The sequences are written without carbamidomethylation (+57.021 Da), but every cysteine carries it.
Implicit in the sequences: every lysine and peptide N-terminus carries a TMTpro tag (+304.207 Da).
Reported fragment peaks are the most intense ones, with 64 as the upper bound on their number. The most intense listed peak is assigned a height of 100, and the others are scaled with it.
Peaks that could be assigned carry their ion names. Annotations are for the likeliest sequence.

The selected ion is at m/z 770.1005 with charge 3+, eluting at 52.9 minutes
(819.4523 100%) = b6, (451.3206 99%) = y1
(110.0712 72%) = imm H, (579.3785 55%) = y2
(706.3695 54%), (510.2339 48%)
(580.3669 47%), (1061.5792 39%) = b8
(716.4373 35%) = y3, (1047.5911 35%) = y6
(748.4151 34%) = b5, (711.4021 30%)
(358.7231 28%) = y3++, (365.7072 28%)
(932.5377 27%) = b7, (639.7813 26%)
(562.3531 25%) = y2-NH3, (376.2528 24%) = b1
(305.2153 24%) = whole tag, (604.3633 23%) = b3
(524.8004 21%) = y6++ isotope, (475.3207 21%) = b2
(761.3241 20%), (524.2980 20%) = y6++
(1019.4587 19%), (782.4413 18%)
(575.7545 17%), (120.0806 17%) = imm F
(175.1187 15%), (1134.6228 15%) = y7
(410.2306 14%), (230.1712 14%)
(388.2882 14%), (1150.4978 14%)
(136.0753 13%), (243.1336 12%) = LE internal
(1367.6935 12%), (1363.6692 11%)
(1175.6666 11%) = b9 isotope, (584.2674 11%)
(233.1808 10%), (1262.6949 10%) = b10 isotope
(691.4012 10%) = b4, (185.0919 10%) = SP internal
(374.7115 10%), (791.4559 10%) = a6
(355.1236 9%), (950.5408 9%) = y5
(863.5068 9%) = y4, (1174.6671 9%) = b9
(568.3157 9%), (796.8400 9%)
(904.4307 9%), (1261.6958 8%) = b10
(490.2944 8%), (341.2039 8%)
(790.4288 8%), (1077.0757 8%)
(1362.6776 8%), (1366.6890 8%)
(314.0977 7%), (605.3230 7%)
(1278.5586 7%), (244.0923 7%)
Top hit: AVESGALELSPSFHQK
Confidence: 0.99
Formula: C91[13C]14H168N22[15N]4O31
Precursor mass error: +3.3 ppm
Intensity explained: 59%
Bonds covered: 15 of 15
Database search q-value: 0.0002
Source protein: Valine--tRNA ligase, mitochondrial (VARS2, Q5ST30)
Taxon: Homo sapiens
Measured neutral mass: 2307.280 Da
Residues the ladder does not order: none

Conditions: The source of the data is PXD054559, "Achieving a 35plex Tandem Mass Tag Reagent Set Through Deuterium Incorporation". Sample species: Homo sapiens. The sample: material: cells. The digestion used trypsin. Fragmentation technique: HCD.